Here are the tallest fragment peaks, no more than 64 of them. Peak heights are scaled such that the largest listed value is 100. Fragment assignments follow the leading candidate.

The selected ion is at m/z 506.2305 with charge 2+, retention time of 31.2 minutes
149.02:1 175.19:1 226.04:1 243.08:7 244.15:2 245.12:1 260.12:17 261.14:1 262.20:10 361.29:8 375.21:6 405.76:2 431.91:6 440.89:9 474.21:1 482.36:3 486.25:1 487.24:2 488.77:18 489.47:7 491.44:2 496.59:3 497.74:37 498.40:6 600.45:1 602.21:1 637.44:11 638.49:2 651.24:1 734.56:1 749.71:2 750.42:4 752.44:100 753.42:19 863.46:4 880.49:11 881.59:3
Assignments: 175.19: y1+; 262.20: y2+; 361.29: y3+; 637.44: y5+; 752.44: y6+; 880.49: y7+; 440.89: y7++; 260.12: b2+; 375.21: b3+; 750.42: b6+; 863.46: y7-NH3+; 431.91: y7-H2O++; 243.08: b2-NH3+; 486.25: b4-H2O+; 638.49: y5+ M+1; 753.42: y6+ M+1; 881.59: y7+ M+1
Candidate: MQDEFVSR
Reliability: 0.99
PTMs: none; Precursor mass error: -2.7 ppm; Matched intensity: 70%; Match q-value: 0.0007; Residues whose order the peaks leave open: E4-F5

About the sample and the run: organism=Bacteroides thetaiotaomicron. Recorded for this sample: strain: 3731. Proteins were cut into peptides with trypsin. Spectra were acquired by CID fragmentation; the instrument was LTQ Orbitrap Classic. The fragment scans are low resolution (about ±0.5 m/z).